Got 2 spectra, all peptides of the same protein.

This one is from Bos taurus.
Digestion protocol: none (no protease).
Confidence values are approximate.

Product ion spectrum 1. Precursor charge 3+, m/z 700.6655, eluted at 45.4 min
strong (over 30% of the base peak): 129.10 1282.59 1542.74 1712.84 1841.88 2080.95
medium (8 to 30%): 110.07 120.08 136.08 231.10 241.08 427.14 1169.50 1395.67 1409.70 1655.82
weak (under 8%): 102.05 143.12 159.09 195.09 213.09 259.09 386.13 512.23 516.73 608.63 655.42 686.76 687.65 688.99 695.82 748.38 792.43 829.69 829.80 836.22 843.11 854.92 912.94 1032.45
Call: EEEGIFILHGNRGVYHDD (99%)
Annotated peaks: {"102.05": "a1+", "110.07": "imm(H)", "120.08": "imm(F)", "136.08": "imm(Y)", "195.09": "int(HG)", "231.10": "a2+", "241.08": "b2-H2O+", "259.09": "b2+", "386.13": "y3+", "427.14": "b4-H2O+", "516.73": "y9++", "912.94": "y16-NH3++", "1032.45": "y9+", "1169.50": "y10+", "1282.59": "y11+", "1395.67": "y12+", "1542.74": "y13+", "1655.82": "y14+", "1712.84": "y15+", "1841.88": "y16+"}

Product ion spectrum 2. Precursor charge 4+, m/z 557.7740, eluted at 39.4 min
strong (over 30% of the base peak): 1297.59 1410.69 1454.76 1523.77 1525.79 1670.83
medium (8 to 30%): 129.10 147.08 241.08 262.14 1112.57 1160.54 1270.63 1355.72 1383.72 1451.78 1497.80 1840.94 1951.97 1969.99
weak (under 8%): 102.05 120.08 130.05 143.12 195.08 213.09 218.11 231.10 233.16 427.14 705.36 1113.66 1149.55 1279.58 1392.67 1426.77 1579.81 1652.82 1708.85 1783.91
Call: EEEGIFILHGNRGVYHDDK (99%)
Annotated peaks: {"102.05": "a1+", "120.08": "imm(F)", "129.10": "y1-H2O+", "231.10": "a2+", "241.08": "b2-H2O+", "262.14": "y2+", "427.14": "b4-H2O+", "1160.54": "y10+", "1279.58": "y11-H2O+", "1297.59": "y11+", "1392.67": "y12-H2O+", "1410.69": "y12+", "1523.77": "y13+", "1652.82": "y14-H2O+", "1670.83": "y14+", "1783.91": "y15+", "1840.94": "y16+", "1951.97": "y17-H2O+", "1969.99": "y17+"}

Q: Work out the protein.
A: Glucoside xylosyltransferase 1 (GXYLT1, A0A3Q1LRP0).

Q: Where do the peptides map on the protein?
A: EEEGIFILHGNRGVYHDD (356-373), EEEGIFILHGNRGVYHDDK (356-374).

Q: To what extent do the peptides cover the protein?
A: A total of 19 of 440 residues (4%).